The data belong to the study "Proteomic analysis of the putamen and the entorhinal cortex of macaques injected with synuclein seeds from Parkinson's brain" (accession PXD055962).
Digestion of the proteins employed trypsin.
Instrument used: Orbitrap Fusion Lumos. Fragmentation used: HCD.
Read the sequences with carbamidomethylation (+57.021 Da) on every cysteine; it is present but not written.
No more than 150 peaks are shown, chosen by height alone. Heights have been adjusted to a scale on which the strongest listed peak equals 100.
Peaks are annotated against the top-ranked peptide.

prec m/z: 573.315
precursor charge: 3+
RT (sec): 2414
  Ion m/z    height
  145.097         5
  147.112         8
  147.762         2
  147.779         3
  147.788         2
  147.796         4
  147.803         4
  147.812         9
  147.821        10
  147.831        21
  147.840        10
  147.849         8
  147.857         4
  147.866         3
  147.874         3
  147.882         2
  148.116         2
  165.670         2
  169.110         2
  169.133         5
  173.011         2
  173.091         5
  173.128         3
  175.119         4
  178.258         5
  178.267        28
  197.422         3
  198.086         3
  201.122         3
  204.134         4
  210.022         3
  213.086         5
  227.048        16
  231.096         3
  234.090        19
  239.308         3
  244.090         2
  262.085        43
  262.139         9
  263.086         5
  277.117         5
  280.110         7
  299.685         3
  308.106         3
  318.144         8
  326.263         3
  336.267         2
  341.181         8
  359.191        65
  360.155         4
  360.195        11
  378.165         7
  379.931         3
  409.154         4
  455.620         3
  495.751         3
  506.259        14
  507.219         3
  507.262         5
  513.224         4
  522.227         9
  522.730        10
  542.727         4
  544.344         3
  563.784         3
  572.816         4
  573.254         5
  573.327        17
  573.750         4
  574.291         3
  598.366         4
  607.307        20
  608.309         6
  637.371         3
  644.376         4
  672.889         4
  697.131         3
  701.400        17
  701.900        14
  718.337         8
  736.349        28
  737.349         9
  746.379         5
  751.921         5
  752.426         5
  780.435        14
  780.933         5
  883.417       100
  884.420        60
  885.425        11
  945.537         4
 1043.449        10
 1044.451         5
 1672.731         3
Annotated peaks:
175.119	y1
198.086	b3-18
299.685	y6(2+)
598.366	y6
644.376	y12(2+)
672.889	y13(2+)
701.400	y14(2+)
701.900	y14(2+) iso1
751.921	y15(2+)
752.426	y15(2+) iso1
780.435	y16(2+)
780.933	y16(2+) iso1
Candidates, best first:
- ASGTGGPPRPEIPVGAVR 90%
Modified residues: none | Molecular formula: C74H124N24O23 | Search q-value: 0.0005 | Source protein: Protein bassoon (A0A096NDF4) | Precursor neutral mass: 1716.923 Da | Order taken from the database: A1-S2, P7-I12, P13-V17
Likely interfering peptide: TCFETFPDK (2+, m/z 572.75): y1 147.112, b2 262.085, y2 262.139, y3 359.191, b3 409.154, y4 506.259, y5 607.307, y6 736.349, y7 883.417, y8 1043.449